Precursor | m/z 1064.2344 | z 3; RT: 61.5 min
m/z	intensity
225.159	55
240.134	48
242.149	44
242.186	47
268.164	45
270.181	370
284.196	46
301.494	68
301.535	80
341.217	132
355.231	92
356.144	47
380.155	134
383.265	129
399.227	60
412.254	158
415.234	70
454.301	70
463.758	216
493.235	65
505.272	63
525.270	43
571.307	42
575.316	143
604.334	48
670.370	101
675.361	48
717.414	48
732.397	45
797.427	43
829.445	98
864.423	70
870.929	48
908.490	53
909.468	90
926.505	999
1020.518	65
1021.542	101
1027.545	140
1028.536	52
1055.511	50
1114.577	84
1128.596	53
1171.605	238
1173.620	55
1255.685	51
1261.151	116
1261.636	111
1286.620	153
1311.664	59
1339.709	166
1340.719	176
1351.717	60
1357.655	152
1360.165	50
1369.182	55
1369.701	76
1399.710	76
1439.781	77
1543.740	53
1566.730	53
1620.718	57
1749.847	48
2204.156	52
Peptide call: AVVLADTPEELRQGLAAVADGSTPPGAVTGTAR
ID confidence: 0.90
Modified residues: none
Elemental formula: C136H228N40O48
Precursor mass error: +5.8 ppm
Cleavages seen: 15 of 32
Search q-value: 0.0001
Observed mass: 3189.681 Da
Residues the ladder does not order: A1-V3, P8-V18, G26-A27, T29-R33
Annotated peaks: 505.272 y5 | 604.334 y6 | 732.397 y8 | 829.445 y9 | 415.234 y9++ | 926.505 y10 | 463.758 y10++ | 1027.545 y11 | 1114.577 y12 | 1171.605 y13 | 1286.620 y14 | 1357.655 y15 | 1261.151 y26++ | 1311.664 y27++ | 1369.182 y28++ | 270.181 b3 | 383.265 b4 | 454.301 b5 | 670.370 b7 | 908.490 y10-H2O | 909.468 y10-NH3 | 1360.165 y28-H2O++ | 242.186 a3 | 242.149 int(GLA) | 284.196 int(VLA) | 355.231 int(LAAV) | 356.144 int(PEE)

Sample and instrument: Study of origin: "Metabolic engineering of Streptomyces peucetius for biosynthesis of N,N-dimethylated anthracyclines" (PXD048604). The sample originates from Streptomyces peucetius subsp. caesius. Protease: trypsin. The fragmentation method was HCD, and the measurements were made on Q Exactive HF.